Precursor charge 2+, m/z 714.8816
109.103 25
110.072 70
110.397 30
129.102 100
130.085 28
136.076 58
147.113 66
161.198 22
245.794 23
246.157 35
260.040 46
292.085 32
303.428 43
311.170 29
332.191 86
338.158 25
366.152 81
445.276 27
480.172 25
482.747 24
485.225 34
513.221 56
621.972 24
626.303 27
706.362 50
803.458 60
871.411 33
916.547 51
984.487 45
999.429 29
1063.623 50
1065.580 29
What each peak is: 147.113 [y1 +K], 332.191 [y3 +GQ], 445.276 [y4 +I], 803.458 [y8], 916.547 [y9 +I], 1063.623 [y10 +F], 366.152 [b4], 513.221 [b5 +F], 626.303 [b6 +I], 871.411 [b9 +TSG], 984.487 [b10 +I], 129.102 [y1-18], 130.085 [y1-17], 338.158 [a4], 485.225 [a5], 706.362 [prec-17^2+], 110.072 [imm. H]
Likeliest peptide: NGGHFITSGIIGQK
P(correct): 99%
Modified residues: none
Formula: C63H101N19O19
Precursor error: -2.4 ppm
Backbone bonds with an ion: 7 of 13
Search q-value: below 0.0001
Source protein: Ribosomal protein L11 methyltransferase (prmA, A0ABM5LZ65)
Taxon: Bacillus atrophaeus
Measured neutral mass: 1427.749 Da
Order taken from the database: N1-H4, T7-G9, G12-Q13

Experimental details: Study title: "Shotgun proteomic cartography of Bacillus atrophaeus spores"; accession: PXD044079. The origin of the sample is Bacillus atrophaeus ATCC 9372. Sample conditions: strain: ATCC 9372; material: spores; extract: SDS-PAGE single band, trypsin digest. The digesting enzyme was trypsin. Spectrometer: Q Exactive HF.